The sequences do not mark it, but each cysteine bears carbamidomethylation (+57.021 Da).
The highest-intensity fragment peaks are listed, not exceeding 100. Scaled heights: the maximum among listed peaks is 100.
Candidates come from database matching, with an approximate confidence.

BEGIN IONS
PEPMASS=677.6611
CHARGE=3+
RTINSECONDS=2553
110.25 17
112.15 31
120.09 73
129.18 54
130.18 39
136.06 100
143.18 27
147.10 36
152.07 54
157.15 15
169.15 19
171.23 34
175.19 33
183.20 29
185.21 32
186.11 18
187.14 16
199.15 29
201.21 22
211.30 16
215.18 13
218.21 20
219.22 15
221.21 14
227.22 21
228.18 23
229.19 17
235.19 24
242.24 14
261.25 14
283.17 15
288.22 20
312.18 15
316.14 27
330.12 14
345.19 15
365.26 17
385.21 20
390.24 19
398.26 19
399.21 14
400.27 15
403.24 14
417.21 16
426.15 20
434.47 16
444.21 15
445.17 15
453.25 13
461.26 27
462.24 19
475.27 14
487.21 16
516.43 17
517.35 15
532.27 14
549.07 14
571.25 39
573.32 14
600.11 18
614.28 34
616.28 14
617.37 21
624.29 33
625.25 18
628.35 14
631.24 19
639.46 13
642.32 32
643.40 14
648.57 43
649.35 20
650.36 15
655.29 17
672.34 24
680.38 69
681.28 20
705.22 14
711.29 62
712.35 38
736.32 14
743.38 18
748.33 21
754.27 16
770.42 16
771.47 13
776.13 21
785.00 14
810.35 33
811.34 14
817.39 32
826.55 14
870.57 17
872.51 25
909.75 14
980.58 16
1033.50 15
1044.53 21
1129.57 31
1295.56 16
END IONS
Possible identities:
  VAGFSPIPAM(ox)SM(ox)VSYASGAR | 99%
PTMs: oxidation on M10 and oxidation on M12 | Elemental formula: C88H139N23O28S2 | Monoisotopic mass: 2029.9601 Da | Error: +0.7 ppm | Bonds covered: 10 of 19 | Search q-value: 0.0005 | Source protein: Respiratory nitrate reductase 1 alpha chain (narG, P09152) | Residues: 186-205 | Precursor neutral mass: 2029.961 Da
Ions assigned: 120.09 [F immonium], 136.06 [Y immonium], 152.07 [y(3)(2+)], 171.23 [b(2)], 175.19 [y(1)], 228.18 [b(3) or y(2)-H2O], 390.24 [y(4)], 444.21 [b(5)-H2O or y(5)-NH3], 461.26 [y(5)], 624.29 [y(6)], 625.25 [y(6) isotope], 672.34 [b(7)], 680.38 [y(13)(2+)], 711.29 [y(7)], 810.35 [y(8)], 811.34 [y(8) isotope], 1044.53 [y(10)]

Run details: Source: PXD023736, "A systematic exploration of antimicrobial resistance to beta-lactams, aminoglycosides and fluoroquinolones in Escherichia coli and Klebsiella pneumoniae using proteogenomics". The sample analysed here came from Escherichia coli. Clinical Escherichia coli and Klebsiella pneumoniae isolates were profiled by whole genome sequencing, broth microdilution susceptibility testing and shotgun proteomics to see which antimicrobial resistance proteins can be detected by LC-MS/MS and explain resistance to beta-lactams, aminoglycosides and fluoroquinolones. Protein abundances, including porins, were compared between resistant and susceptible isolates. Overnight Mueller-Hinton II broth cultures pelleted; lysis in deoxycholate buffer with heat and sonication, reduction, alkylation, acetone precipitation, trypsin digestion; nano-LC C18 90-min gradient, Orbitrap Fusion Lumos DDA, HCD with ion trap MS/MS. Sample conditions: material: cell pellet; medium: Mueller-Hinton II broth; time: overnight culture. Digestion enzyme: trypsin. Spectra were acquired by HCD fragmentation; the instrument was Orbitrap Fusion Lumos. MS2 resolution: low (0.5 m/z tolerance).